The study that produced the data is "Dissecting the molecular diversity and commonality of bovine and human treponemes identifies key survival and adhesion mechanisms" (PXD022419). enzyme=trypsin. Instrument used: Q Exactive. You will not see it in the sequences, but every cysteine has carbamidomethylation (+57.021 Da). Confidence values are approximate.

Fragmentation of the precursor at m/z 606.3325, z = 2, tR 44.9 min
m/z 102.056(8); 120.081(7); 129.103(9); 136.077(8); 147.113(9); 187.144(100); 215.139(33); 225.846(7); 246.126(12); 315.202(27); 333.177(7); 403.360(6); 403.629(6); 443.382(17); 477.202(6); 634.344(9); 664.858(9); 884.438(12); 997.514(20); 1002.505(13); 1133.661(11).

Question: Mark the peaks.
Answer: y1 +K (147.113), y3 +EG (333.177), y6 +TTV (634.344), y8 +SY (884.438), y9 +L (997.514), b2 +TL (215.139), y1-H2O (129.103), a2 (187.144), immonium E (102.056), immonium Y (136.077)

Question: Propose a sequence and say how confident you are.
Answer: TLLSYTTVEGK 99%